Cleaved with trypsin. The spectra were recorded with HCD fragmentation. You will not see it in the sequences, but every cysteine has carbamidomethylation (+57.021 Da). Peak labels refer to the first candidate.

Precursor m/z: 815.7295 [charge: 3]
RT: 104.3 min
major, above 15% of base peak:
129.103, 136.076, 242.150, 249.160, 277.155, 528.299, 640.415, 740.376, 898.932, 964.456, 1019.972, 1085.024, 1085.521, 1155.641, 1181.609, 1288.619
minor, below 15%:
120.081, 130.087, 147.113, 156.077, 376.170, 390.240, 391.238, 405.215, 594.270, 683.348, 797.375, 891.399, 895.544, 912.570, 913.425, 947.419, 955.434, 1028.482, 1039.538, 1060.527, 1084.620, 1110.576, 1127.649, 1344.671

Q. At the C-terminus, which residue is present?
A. Lysine, symbol K.

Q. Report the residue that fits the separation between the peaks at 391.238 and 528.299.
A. Observed 137.061, residue mass 137.059, matched to histidine (H).

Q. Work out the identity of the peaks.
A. 129.103 (y1-H2O) | 130.087 (y1-NH3) | 136.076 (immonium Y) | 147.113 (y1) | 242.150 (internal-LQ) | 249.160 (a2) | 277.155 (b2) | 390.240 (b3) | 391.238 (y3) | 405.215 (internal-YLQ) | 528.299 (y4) | 594.270 (internal-PDHMI) | 740.376 (y6) | 797.375 (y14-NH3++) | 898.932 (y15++) | 964.456 (b7) | 1019.972 (y17-NH3++) | 1028.482 (y17++) | 1039.538 (y9) | 1085.024 (y18++) | 1085.521 (y18++ M+1) | 1110.576 (y10) | 1181.609 (y11) | 1344.671 (y12)

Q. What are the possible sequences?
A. LYLQMWEHYAAGNKPDHMIK
Assignment confidence: 0.99

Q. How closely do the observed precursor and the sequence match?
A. Computed m/z 815.7329, giving -4.2 ppm error.

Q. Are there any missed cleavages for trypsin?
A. Missed cleavages: none.